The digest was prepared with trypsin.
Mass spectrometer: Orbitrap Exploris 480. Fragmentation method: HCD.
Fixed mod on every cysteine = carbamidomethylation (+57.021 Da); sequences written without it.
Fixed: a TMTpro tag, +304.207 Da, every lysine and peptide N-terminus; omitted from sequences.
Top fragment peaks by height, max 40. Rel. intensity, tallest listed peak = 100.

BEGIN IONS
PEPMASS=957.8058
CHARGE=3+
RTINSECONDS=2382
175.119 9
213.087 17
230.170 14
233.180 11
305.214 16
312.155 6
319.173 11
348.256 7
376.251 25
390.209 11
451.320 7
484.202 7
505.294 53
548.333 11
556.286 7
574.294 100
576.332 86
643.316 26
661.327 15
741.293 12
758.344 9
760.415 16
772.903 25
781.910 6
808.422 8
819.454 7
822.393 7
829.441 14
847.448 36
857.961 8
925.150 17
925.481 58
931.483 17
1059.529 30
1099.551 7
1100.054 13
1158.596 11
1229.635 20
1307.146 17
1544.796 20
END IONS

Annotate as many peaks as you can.
175.119 y1; 319.173 y3; 390.209 y4; 574.294 y6; 741.293 y7; 376.251 b1; 505.294 b2; 576.332 b3; 760.415 b5; 847.448 b6; 1059.529 b8; 1158.596 b9; 1229.635 b10; 556.286 y6-H2O; 643.316 y7-H3PO4; 758.344 y8-H3PO4; 1544.796 y13-H3PO4; 772.903 y13-H3PO4^2+; 808.422 y14-H3PO4^2+; 857.961 y15-H3PO4^2+; 1099.551 y20-H3PO4^2+; 829.441 b6-H2O; 348.256 a1; 548.333 a3; 819.454 a6; 925.150 prec-H3PO4^3+; 213.087 int. PD; 312.155 int. PDV; 484.202 int. PSSPD; 305.214 cleaved tag; 1100.054 y20-H3PO4^2+ isotope

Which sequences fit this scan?
- AEAPSSPDVAPAGKEDS(ph)PSASGR (prob. 98%)